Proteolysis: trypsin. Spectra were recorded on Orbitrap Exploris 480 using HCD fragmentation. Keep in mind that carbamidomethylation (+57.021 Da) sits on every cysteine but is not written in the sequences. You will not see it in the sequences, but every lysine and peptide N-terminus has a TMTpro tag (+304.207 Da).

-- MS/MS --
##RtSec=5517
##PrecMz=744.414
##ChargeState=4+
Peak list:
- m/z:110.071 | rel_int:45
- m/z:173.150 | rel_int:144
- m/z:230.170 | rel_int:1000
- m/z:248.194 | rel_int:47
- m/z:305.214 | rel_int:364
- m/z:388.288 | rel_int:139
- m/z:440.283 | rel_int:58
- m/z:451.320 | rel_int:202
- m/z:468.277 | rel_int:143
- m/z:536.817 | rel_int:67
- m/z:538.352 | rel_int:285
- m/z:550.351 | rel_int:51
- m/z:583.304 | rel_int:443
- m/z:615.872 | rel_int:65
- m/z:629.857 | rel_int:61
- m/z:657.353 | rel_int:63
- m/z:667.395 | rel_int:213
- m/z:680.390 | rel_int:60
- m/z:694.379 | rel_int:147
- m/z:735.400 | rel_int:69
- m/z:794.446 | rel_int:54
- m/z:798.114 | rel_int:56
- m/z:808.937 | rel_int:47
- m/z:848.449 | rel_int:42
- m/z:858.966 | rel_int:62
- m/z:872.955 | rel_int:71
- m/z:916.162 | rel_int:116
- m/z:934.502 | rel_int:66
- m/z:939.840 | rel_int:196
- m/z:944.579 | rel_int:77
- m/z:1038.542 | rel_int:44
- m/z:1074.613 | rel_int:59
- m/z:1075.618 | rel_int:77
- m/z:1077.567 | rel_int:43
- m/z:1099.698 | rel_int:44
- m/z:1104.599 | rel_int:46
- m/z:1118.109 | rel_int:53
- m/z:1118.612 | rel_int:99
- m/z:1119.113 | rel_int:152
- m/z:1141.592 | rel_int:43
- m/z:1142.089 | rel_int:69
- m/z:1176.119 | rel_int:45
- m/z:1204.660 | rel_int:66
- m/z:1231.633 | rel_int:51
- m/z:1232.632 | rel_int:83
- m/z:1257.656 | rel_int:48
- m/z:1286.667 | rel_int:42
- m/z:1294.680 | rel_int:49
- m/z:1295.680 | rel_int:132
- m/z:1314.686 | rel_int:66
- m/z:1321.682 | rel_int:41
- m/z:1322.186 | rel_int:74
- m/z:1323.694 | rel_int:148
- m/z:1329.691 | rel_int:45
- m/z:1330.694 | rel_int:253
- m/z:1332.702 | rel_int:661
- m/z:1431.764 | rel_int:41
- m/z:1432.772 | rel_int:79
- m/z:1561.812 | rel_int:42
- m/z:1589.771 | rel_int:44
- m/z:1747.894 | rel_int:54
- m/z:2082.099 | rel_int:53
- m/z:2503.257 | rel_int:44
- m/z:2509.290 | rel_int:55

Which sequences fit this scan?
YDGKWEVEEMKESK
How sure: high, 99%

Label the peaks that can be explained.
ion	m/z
y1	451.320
y2	538.352
y3	667.395
y4	1099.698
y4^2	550.351
y5^2	615.872
y6^2	680.390
y8^2	794.446
y9^2	858.966
y12^3	798.114
b1	468.277
b2	583.304
b4^2	536.817
b5^2	629.857
b6^2	694.379
b9^2	872.955
b7-17^2	735.400
a1	440.283
whole tag	305.214

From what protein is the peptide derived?
Calnexin (CANX, P27824), residues 100 to 113.